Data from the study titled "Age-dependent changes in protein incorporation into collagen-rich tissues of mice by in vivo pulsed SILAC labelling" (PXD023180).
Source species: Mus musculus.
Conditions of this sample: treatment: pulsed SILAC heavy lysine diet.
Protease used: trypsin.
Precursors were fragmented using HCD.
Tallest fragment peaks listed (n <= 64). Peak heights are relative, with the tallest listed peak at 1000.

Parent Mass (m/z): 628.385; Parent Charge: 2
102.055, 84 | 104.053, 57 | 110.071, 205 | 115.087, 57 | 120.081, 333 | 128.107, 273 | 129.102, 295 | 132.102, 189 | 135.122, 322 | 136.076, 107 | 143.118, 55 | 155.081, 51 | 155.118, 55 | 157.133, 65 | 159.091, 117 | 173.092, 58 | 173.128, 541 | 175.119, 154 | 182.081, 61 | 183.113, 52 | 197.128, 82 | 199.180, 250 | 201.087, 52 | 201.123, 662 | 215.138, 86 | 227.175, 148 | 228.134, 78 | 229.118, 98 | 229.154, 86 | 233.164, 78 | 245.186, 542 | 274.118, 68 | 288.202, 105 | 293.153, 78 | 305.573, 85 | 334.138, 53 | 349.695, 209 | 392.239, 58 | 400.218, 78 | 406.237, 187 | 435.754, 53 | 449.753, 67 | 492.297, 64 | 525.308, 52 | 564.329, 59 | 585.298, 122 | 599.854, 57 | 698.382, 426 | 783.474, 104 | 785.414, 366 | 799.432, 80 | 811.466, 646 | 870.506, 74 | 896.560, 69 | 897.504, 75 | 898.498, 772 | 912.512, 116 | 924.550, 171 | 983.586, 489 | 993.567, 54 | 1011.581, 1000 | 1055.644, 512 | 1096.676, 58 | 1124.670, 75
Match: VTPTRTEIIIL - very high
Modifications: none | Elemental formula: C57H102N14O17 | Intensity explained: 53% | Bonds covered: 5 of 10 | From protein: Small ribosomal subunit protein uS3 (Rps3, P62908) | Organism: Mus musculus | Neutral mass: 1254.755 Da | Stretches of unproven order: V1-T2, P3-E7
Annotation: 102.055 is immonium E, 132.102 is y1, 173.128 is a2, 183.113 is b2-H2O, 201.123 is b2, 227.175 is y2-H2O, 245.186 is y2, 449.753 is b8 2+, 585.298 is internal PTRTE, 698.382 is internal PTRTEI, 785.414 is b7, 870.506 is a8, 898.498 is b8, 983.586 is a9, 993.567 is b9-H2O, 1011.581 is b9, 1055.644 is y9, 1096.676 is a10, 1124.670 is b10